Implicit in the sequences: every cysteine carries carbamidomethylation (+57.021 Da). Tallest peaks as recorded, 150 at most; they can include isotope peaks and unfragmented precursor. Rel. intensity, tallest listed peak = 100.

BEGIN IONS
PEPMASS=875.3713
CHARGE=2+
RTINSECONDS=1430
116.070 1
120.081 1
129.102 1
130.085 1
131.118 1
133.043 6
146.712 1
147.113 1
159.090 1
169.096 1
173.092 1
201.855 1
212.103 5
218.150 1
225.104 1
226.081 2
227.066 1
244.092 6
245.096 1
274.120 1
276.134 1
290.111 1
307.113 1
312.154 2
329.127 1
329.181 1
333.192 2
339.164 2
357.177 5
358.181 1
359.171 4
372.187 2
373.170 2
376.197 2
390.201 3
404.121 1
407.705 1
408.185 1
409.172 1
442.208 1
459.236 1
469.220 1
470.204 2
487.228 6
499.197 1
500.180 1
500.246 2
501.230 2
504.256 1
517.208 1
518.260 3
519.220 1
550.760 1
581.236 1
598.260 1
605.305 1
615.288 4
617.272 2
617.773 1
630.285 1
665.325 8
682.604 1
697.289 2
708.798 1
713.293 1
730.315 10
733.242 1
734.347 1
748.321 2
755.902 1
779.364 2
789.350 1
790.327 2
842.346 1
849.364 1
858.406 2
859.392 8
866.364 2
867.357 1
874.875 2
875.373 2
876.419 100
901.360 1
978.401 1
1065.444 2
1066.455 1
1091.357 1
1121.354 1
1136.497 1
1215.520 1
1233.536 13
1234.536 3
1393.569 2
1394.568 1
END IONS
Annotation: y1 = 147.11 | y2 = 333.19 | y5 = 605.31 | y6 = 734.35 | y7 = 849.36 | y9 = 1065.44 | y10 = 1136.50 | y11 = 1233.54 | y11++ = 617.27 | y12 = 1393.57 | y12++ = 697.29 | b2 = 244.09 | b3 = 357.18 | b4 = 517.21 | b8 = 901.36 | y1-H2O = 129.10 | y1-NH3 = 130.09 | y11-H2O = 1215.52 | b2-H2O = 226.08 | b2-NH3 = 227.07 | b3-H2O = 339.16 | b4-H2O = 499.20 | b4-NH3 = 500.18 | a3 = 329.18 | parent-H2O++ = 866.36 | parent++ = 875.37 | int. CPA = 329.13 | C(cam) immonium = 133.04 | W immonium = 159.09 | b2 iso1 = 245.10 | b3 iso1 = 358.18 | y11++ iso1 = 617.77 | y9 iso1 = 1066.46 | y11 iso1 = 1234.54 | y12 iso1 = 1394.57
Likeliest peptide: QDICPASEDESGQWK
Conf.: 0.99
Calculated mass: 1748.7312 Da
Intensity explained: 25%
Bonds covered: 10 of 14
Observed mass: 1748.728 Da
Order not shown by the fragments: Q1-D2, S7-E8, S11-Q13

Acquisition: The sample material stems from Homo sapiens. The sample: material: urine; clinical group: healthy; extract: protein fraction (ultrafiltration retentate, digested); fraction: fraction 3-5; method: LC-MS/MS, Q Exactive. Fragmentation by HCD.